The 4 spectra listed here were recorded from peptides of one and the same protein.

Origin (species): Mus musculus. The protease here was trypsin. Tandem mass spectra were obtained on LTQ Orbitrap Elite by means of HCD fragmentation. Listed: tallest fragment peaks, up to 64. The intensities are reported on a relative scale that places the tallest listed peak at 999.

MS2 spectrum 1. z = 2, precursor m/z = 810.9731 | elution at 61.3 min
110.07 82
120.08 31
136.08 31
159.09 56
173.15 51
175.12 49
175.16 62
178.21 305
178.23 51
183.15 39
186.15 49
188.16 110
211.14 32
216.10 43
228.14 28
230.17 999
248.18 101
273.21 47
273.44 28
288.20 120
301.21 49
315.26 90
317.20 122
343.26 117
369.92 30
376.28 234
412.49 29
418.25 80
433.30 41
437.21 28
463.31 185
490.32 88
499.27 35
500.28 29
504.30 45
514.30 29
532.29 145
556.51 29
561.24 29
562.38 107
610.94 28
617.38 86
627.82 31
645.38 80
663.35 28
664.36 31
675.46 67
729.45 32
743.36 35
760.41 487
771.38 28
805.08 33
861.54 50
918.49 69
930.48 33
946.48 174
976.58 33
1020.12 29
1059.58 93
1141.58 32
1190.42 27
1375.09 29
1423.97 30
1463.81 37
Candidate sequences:
* [+229.1629]-STNLDWLVSK[+229.1629]	0.99
Peaks accounted for: imm W 159.09, intact tag 230.17, b1 317.20, y1 376.28, b2 418.25, y2 463.31, a3 504.30, b3 532.29, y3 562.38, a4 617.38, b4 645.38, y4 675.46, b5 760.41, y5 861.54, a6 918.49, b6 946.48, y6 976.58, b7 1059.58

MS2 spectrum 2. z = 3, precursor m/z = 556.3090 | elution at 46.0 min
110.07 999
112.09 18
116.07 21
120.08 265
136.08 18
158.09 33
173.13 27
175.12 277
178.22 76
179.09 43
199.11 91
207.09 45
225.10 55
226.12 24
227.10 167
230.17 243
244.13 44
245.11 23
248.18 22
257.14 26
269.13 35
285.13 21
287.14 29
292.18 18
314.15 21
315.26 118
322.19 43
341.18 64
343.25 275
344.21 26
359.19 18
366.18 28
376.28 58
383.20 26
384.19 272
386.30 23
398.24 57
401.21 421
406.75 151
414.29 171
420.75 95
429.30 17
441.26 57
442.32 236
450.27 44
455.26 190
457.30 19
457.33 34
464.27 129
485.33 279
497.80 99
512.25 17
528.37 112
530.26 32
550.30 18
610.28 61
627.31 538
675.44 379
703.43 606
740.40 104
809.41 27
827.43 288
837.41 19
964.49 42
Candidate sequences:
* [+229.1629]-LVNFHSLPEPER	0.99
Peaks accounted for: imm H 110.07, imm R-NH3 112.09, imm F 120.08, y1-NH3 158.09, y1 175.12, internal PE-CO 199.11, internal HS-H2O 207.09, internal HS 225.10, internal PE 227.10, intact tag 230.17, internal FH-CO 257.14, internal FH 285.13, y2-NH3 287.14, a1 315.26, b1 343.25, y3-H2O 383.20, y3-NH3 384.19, y3 401.21, b5^2+ 420.75, b2 442.32, b6-H2O^2+ 455.26, b6^2+ 464.27, y4-H2O 512.25, a3 528.37, y4 530.26, precursor-H2O^3+ 550.30, y5-NH3 610.28, y5 627.31, a4 675.44, b4 703.43, y6 740.40, y7-H2O 809.41, y7 827.43, y8 964.49

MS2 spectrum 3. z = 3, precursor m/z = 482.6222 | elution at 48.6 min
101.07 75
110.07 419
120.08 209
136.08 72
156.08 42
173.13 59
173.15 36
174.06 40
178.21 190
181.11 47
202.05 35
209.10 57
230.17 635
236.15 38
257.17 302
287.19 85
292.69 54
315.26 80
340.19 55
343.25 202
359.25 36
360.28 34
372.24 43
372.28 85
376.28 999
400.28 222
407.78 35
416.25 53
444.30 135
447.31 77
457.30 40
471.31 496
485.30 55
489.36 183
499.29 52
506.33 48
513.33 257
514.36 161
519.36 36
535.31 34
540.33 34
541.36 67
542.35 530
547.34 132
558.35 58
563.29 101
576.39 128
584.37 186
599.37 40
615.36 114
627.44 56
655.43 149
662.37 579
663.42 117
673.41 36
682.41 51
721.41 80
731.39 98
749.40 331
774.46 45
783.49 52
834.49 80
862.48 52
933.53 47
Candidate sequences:
* [+229.1629]-GIFDSLAHK[+229.1629]	0.99
Peaks accounted for: imm H 110.07, imm F 120.08, internal AH-CO 181.11, internal AH 209.10, intact tag 230.17, y2^2+ 257.17, b1 287.19, y3^2+ 292.69, y1-NH3 359.25, a2 372.28, y1 376.28, b2 400.28, y2 513.33, b3 547.34, y3 584.37, b4 662.37, a5 721.41, b5-H2O 731.39, b5 749.40, a6 834.49, b6 862.48, b7 933.53

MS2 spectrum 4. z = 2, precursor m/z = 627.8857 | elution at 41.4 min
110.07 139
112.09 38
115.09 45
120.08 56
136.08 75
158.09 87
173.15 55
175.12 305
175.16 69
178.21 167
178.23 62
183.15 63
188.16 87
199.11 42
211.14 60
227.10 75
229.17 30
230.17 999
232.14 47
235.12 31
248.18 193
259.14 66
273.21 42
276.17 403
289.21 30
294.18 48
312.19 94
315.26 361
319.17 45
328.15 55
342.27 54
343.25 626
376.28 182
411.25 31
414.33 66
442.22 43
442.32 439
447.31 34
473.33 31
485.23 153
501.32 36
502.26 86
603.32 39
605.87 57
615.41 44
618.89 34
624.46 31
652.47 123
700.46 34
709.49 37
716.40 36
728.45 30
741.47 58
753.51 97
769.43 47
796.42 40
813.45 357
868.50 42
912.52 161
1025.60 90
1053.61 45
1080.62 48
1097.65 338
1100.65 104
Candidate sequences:
* [+229.1629]-IVPLTPETR	0.99
Peaks accounted for: imm R-NH3 112.09, y1-NH3 158.09, y1 175.12, internal PL-CO 183.15, internal TP 199.11, internal PL 211.14, internal PE 227.10, intact tag 230.17, y2-NH3 259.14, y2 276.17, internal PLT-H2O 294.18, internal PLT 312.19, a1 315.26, internal TPE 328.15, b1 343.25, a2 414.33, b2 442.32, y4-NH3 485.23, y4 502.26, precursor-H2O^2+ 618.89, y6 716.40, b5 753.51, y7-NH3 796.42, y7 813.45, y8 912.52

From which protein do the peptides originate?
Ryanodine receptor 1 (Ryr1, E9PZQ0).